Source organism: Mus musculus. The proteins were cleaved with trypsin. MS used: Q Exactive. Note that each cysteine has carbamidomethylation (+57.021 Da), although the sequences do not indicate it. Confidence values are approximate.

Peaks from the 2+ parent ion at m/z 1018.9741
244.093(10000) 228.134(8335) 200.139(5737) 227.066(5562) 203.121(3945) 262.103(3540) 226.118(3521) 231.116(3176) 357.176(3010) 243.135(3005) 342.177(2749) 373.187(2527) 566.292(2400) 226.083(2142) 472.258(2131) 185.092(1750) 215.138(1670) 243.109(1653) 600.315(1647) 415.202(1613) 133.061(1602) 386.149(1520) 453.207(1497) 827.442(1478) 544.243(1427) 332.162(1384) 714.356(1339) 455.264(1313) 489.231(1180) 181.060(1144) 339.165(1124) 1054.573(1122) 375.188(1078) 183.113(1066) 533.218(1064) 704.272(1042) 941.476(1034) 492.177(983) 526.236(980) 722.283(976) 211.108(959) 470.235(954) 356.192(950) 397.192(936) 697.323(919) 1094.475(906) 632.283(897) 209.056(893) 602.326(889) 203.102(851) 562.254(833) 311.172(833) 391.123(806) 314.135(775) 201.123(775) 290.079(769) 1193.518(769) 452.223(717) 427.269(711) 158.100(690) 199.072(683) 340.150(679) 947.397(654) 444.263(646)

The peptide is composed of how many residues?
It contains 17 residues.

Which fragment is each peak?
133.061 is y1, 262.103 is y2, 375.188 is y3, 489.231 is y4, 231.116 is b2, 332.162 is b3, 562.254 is b5, 722.283 is b6, 947.397 is b8, 244.093 is y2-H2O, 357.176 is y3-H2O, 415.202 is b4-H2O, 544.243 is b5-H2O, 704.272 is b6-H2O, 203.121 is a2, 342.177 is internal VQN, 356.192 is internal QNI, 373.187 is internal PQF, 386.149 is internal CPQ, 455.264 is internal VQNI, 470.235 is internal QNIN, 472.258 is internal PQFV, 492.177 is internal TTEC, 533.218 is internal CPQF, 600.315 is internal PQFVQ, 714.356 is internal PQFVQN

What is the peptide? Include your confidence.
MVTTECPQFVQNINIEN
Estimated probability: 99%

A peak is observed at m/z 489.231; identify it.
The peak at m/z 489.231 comes from y4, that is, the last 4 residues (NIEN), charge 1+.

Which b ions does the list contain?
b2, b3, b5, b6 and b8.